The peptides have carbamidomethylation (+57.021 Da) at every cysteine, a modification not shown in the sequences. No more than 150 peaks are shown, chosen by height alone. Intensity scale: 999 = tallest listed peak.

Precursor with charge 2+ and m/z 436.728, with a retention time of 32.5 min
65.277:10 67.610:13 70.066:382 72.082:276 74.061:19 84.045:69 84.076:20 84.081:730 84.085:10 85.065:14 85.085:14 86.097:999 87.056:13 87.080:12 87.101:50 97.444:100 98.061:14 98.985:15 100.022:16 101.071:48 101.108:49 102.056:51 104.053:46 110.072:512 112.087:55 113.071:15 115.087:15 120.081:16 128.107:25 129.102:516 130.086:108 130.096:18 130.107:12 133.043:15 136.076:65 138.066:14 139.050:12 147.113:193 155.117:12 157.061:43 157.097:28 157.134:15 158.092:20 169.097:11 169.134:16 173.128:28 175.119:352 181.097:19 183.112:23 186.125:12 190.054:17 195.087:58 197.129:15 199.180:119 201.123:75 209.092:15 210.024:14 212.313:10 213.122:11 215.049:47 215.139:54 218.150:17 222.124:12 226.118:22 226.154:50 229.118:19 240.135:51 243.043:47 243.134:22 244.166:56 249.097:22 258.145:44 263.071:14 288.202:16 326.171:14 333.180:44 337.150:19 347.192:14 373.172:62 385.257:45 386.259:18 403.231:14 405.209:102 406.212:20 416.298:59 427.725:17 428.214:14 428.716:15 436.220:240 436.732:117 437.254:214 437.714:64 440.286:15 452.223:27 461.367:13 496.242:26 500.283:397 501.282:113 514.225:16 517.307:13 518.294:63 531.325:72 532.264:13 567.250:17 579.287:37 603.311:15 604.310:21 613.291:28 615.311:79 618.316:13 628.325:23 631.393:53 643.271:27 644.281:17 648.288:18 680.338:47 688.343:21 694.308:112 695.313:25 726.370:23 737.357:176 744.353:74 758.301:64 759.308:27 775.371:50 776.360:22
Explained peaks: 175.119 = y1 +R; 403.231 = y3 +LD; 500.283 = y4 +P; 615.311 = y5 +D; 744.353 = y6 +E; 258.145 = b2 +KE; 373.172 = b3 +D; 158.092 = y1-NH3; 240.135 = b2-H2O; 101.108 = a1; 427.725 = precursor-H2O++; 428.214 = precursor-NH3++; 326.171 = int DPL; 70.066 = imm P; 84.045 = imm E-H2O; 84.081 = imm K-NH3; 86.097 = imm L/I; 102.056 = imm E; 112.087 = imm R-NH3; 85.085 = imm K-NH3 iso1; 87.101 = imm L/I iso1; 428.716 = precursor-NH3++ iso1; 501.282 = y4 iso1
Best candidate: KEDPLDR
Confidence in the match: near certain
Formula: C36H61N11O14; Matched intensity: 42%; Bond coverage: 5 of 6; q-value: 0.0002; Protein match: Rho GTPase-activating protein 21 (Arhgap21, Q6DFV3); Residues: 1243-1249

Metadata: The sample was taken from Mus musculus. Whole brain lysate pretreated with GDP or GTPγS; anti-Gαo or control IgG crosslinked-bead IP; short SDS-PAGE gel plug, in-gel trypsin digestion; nanoACQUITY UPLC C18, Q Exactive Plus DDA HCD. Sample details: material: whole brain lysate immunoprecipitate; treatment: control IgG IP; extract: gel plug in-gel tryptic digest. Proteins were cut into peptides with trypsin. The peptide ions were fragmented by HCD; the mass spectrometer was Q Exactive Plus.